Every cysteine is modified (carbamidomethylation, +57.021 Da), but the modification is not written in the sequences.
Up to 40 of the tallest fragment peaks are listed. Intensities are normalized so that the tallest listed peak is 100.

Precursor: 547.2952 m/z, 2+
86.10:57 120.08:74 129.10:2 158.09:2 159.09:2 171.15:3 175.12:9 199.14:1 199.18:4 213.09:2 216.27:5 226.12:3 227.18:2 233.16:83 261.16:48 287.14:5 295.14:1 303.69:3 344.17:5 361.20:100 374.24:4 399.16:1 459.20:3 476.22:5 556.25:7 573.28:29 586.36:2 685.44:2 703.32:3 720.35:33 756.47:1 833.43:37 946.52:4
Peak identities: 175.12: y1, 361.20: y2, 476.22: y3, 573.28: y4, 287.14: y4^2, 720.35: y5, 833.43: y6, 946.52: y7, 261.16: b2, 374.24: b3, 158.09: y1-NH3, 344.17: y2-NH3, 459.20: y3-NH3, 556.25: y4-NH3, 703.32: y5-NH3, 233.16: a2, 199.18: internal LI-CO, 213.09: internal PD, 227.18: internal LI, 399.16: internal PDW, 86.10: imm(L/I), 120.08: imm(F), 159.09: imm(W)
Leading candidate: FLIFPDWR (almost certain, 99%)
PTMs: none
Elemental formula: C56H76N12O11
Monoisotopic mass: 1092.5757 Da
Error: +0.2 ppm
Explained intensity: 96%
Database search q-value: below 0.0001
Species: Streptococcus mutans
Neutral mass: 1092.576 Da
Order not fixed by the main ion series: none

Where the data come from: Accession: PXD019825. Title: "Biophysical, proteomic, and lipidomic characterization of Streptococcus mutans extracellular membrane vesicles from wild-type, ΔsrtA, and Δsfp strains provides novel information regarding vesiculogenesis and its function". Organism: Streptococcus mutans serotype C. The sample: material: cytoplasmic membrane; medium: Terleckyj defined medium; genotype: wild type. Protease used: trypsin. These spectra were measured on Q Exactive HF.